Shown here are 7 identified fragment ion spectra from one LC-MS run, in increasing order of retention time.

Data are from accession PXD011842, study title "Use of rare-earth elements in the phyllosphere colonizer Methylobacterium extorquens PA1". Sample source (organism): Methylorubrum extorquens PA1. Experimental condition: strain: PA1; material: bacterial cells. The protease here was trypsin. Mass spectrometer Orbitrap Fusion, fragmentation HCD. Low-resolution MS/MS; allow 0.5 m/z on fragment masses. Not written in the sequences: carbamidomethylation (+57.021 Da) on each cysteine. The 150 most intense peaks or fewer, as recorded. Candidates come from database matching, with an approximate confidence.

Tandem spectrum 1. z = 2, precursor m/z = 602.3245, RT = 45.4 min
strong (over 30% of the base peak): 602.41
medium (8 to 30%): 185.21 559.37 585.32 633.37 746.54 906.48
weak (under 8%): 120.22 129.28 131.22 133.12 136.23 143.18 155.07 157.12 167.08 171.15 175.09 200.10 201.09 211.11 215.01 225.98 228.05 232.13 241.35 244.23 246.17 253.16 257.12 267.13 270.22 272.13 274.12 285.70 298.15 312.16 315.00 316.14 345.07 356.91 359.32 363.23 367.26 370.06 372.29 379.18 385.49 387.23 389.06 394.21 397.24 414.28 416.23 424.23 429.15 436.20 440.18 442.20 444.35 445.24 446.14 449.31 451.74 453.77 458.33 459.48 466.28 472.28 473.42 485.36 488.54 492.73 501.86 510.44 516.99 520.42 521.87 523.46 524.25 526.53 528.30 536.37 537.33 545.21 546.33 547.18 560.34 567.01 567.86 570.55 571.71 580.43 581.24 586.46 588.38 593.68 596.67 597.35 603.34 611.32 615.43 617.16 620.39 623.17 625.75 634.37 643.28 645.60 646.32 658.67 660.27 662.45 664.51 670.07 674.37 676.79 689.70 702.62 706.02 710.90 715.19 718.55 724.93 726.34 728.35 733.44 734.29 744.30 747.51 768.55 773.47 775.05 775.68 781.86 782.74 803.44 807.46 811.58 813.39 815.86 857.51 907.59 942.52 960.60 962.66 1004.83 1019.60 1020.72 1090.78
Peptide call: IAICLSGGSTPK
Probability: 99%
Modifications: only the fixed ones
Chemical formula: C51H90N14O17S
Explained intensity: 26%
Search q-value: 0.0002
Precursor neutral mass: 1202.634 Da
Residues the ladder does not order: I1-A2, G7-T10, P11-K12
Interpreted peaks:
244.23,y2
546.33,y6
633.37,y7
746.54,y8
906.48,y9
453.77,y9++
1019.60,y10
510.44,y10++
185.21,b2
298.15,b3
458.33,b4
960.60,b10
414.28,y4-H2O
472.28,y5-NH3
528.30,y6-H2O
167.08,b2-H2O
942.52,b10-H2O
157.12,a2
270.22,a3
547.18,y6 isotope
634.37,y7 isotope
747.51,y8 isotope
907.59,y9 isotope
1020.72,y10 isotope

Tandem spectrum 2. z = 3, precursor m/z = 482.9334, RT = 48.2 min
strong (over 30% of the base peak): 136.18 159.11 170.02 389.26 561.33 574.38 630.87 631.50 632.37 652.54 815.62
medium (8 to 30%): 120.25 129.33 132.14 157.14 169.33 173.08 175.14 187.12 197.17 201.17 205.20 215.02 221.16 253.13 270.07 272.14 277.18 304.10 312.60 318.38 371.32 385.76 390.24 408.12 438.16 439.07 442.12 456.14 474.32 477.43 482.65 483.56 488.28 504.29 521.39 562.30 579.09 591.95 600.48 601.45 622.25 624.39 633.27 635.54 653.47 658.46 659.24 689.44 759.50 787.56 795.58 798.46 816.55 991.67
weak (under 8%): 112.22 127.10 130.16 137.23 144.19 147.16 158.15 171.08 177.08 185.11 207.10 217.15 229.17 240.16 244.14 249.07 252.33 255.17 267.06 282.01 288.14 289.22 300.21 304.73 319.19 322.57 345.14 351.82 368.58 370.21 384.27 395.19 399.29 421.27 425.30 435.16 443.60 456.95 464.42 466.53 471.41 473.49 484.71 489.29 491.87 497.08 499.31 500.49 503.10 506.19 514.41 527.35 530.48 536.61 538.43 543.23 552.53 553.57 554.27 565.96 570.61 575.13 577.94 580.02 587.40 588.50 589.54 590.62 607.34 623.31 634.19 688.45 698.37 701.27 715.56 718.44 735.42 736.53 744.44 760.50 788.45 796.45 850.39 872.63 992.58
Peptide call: WLRPVYAGDTIR
Probability: 99%
Modifications: none
Chemical formula: C67H103N19O17
Explained intensity: 41%
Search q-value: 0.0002
Precursor neutral mass: 1445.778 Da
Residues the ladder does not order: none
Interpreted peaks:
175.14,y1
288.14,y2
389.26,y3
504.29,y4
561.33,y5
632.37,y6
991.67,y9
574.38,y10++
630.87,y11++
300.21,b2
277.18,b4++
652.54,b5
815.62,b6
157.14,y1-H2O
371.32,y3-H2O
624.39,a5
136.18,Imm-Y
159.11,Imm-W
390.24,y3 isotope
562.30,y5 isotope
633.27,y6 isotope
653.47,b5 isotope
816.55,b6 isotope
992.58,y9 isotope

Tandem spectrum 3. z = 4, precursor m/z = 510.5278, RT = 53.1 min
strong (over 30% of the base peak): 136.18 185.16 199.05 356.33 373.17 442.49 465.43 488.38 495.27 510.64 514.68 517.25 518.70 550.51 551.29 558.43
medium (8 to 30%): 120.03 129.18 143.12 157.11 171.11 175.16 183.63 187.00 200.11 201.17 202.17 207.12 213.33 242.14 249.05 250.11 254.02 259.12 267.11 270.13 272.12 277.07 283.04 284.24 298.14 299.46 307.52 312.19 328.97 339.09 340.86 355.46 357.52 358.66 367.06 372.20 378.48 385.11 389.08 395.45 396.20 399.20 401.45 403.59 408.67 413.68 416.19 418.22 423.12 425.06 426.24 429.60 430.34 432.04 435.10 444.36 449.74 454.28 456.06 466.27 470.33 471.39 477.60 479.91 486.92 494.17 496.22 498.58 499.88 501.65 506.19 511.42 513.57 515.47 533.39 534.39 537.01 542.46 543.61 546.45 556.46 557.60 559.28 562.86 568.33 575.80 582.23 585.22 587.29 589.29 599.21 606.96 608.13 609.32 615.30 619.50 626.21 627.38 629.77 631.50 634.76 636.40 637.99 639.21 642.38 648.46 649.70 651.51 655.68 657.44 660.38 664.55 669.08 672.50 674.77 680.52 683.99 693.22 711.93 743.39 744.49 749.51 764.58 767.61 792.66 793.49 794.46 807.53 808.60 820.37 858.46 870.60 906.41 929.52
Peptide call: EAAIQLSNIAVADANGKPTR
Probability: 99%
Modifications: none
Chemical formula: C86H147N27O30
Explained intensity: 18%
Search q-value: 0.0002
Precursor neutral mass: 2038.082 Da
Residues the ladder does not order: E1-A3, I4-N8, G16-K17, P18-T19
Interpreted peaks:
175.16,y1
373.17,y3
558.43,y5
672.50,y6
743.39,y7
858.46,y8
929.52,y9
465.43,y9++
514.68,y10++
550.51,y11++
606.96,y12++
272.12,b3
495.27,b5-H2O
496.22,b5-H2O isotope
744.49,y7 isotope

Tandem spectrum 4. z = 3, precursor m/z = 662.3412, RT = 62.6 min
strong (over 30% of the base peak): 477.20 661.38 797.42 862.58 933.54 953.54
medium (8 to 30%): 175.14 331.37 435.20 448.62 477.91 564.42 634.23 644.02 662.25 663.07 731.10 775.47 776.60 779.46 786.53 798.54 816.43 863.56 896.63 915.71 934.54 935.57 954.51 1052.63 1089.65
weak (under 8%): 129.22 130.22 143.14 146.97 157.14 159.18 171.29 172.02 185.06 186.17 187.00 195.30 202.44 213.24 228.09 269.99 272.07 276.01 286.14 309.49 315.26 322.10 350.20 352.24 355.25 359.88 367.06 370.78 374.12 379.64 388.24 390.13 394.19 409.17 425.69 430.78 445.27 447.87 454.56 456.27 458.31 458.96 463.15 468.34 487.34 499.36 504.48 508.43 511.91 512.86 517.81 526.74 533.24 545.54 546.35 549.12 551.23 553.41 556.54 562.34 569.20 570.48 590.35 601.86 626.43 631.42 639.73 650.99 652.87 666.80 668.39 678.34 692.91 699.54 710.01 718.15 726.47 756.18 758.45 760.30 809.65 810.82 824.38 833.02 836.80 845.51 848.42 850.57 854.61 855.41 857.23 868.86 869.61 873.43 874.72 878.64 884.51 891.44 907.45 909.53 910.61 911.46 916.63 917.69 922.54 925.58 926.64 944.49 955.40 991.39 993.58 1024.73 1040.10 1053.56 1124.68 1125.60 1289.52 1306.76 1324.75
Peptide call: EARPDIDVGVASNPEFLR
Probability: 99%
Modifications: none
Chemical formula: C86H137N25O29
Explained intensity: 40%
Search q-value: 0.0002
Precursor neutral mass: 1984.002 Da
Residues the ladder does not order: E1-D7, F16-L17
Interpreted peaks:
175.14,y1
435.20,y3
564.42,y4
331.37,y5++
775.47,y6
862.58,y7
933.54,y8
1089.65,y10
797.42,b7
896.63,b8
953.54,b9
477.20,b9++
1052.63,b10
1324.75,b13
546.35,y4-H2O
779.46,b7-H2O
798.54,b7 isotope
863.56,y7 isotope
934.54,y8 isotope
954.51,b9 isotope
1053.56,b10 isotope

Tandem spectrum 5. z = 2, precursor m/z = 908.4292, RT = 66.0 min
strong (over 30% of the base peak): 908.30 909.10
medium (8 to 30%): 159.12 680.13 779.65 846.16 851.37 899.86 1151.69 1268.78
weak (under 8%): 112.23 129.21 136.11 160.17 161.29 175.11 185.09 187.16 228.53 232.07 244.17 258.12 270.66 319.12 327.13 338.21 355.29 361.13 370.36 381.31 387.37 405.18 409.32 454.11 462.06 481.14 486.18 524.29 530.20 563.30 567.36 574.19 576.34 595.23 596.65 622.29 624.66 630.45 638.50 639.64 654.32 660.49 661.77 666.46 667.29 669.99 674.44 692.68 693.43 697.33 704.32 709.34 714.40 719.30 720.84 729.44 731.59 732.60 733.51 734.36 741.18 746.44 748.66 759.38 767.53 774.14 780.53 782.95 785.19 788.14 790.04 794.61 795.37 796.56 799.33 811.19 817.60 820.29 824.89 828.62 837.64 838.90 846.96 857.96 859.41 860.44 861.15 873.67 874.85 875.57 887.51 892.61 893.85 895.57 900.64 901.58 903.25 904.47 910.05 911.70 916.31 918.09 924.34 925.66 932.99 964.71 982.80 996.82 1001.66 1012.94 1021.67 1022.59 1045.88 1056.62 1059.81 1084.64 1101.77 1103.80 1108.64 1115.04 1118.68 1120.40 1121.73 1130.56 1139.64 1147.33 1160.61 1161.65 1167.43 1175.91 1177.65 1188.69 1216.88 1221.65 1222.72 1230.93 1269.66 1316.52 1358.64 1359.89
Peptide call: AADAEHAEELSAFLEGR
Probability: 99%
Modifications: none
Chemical formula: C77H118N22O29
Explained intensity: 15%
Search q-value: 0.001
Precursor neutral mass: 1814.844 Da
Residues the ladder does not order: A1-D3, A4-E5, S11-L14
Interpreted peaks:
175.11,y1
232.07,y2
361.13,y3
779.65,y7
892.61,y8
1021.67,y9
1221.65,y11
1358.64,y12
680.13,y12++
258.12,b3
595.23,b6
666.46,b7
795.37,b8
924.34,b9
1177.65,b12-H2O
899.86,precursor-H2O++
667.29,b7 isotope
780.53,y7 isotope

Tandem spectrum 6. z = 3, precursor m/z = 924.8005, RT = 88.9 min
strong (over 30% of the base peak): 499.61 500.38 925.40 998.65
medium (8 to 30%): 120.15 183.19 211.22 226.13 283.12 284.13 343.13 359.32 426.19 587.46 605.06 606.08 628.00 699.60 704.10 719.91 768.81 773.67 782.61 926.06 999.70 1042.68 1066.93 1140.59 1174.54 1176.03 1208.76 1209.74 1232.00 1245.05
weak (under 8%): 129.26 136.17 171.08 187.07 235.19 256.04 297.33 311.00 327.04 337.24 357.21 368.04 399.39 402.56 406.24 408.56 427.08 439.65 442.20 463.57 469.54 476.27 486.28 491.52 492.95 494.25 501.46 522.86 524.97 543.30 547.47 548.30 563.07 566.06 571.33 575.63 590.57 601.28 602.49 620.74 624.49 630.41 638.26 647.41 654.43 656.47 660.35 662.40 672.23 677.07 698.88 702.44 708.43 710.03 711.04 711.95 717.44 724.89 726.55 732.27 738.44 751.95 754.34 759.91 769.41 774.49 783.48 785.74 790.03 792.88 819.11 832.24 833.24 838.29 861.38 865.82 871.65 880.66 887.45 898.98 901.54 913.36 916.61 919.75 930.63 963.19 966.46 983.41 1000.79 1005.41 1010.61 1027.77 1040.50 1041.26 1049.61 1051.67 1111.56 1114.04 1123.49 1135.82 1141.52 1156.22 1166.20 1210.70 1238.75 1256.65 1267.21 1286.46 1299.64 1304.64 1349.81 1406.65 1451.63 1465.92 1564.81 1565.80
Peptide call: FYDPDEGRVTIDGVPLPQADLDALR
Probability: 99%
Modifications: none
Chemical formula: C123H190N32O41
Explained intensity: 23%
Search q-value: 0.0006
Precursor neutral mass: 2771.380 Da
Residues the ladder does not order: F1-Y2, P4-D5, E6-G13, P15-L16, Q18-A19, L21-D22, A23-R25
Interpreted peaks:
359.32,y3
587.46,y5
702.44,y6
901.54,y8
998.65,y9
499.61,y9++
1208.76,y11
605.06,y11++
654.43,y12++
1174.54,y22++
1232.00,y23++
426.19,b3
638.26,b5
1564.81,b14
120.15,Imm-F
136.17,Imm-Y
999.70,y9 isotope

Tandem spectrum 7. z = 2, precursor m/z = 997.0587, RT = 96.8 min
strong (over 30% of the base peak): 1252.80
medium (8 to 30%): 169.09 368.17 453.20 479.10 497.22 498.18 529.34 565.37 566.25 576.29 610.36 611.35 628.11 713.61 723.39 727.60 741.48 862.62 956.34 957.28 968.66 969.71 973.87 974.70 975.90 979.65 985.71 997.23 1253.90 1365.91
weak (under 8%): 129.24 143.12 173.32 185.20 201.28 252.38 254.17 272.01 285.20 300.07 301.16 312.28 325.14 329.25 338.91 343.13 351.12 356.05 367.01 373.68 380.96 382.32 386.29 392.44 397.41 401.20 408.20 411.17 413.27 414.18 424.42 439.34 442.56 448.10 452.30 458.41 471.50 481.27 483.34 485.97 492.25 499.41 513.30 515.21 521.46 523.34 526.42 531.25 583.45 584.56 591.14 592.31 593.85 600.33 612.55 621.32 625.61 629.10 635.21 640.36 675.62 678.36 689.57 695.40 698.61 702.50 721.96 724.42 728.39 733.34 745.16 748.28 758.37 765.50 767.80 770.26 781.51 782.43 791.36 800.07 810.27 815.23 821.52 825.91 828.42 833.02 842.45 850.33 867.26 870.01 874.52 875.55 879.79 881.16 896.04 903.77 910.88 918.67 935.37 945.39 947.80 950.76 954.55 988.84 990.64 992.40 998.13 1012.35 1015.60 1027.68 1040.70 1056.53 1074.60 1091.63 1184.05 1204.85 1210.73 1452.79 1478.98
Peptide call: EGINTLLPVAQVGGDLIGAR
Probability: 90%
Modifications: none
Chemical formula: C87H149N25O28
Explained intensity: 24%
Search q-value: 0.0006
Precursor neutral mass: 1992.103 Da
Residues the ladder does not order: E1-N4, P8-A10, Q11-D15, L16-R20
Interpreted peaks:
529.34,y5
985.71,y10
1252.80,y13
1365.91,y14
1478.98,y15
414.18,b4
741.48,b7
968.66,y10-NH3
169.09,b2-H2O
497.22,b5-H2O
610.36,b6-H2O
723.39,b7-H2O
821.52,b8-NH3
990.64,b10-H2O
386.29,a4
713.61,a7
1253.90,y13 isotope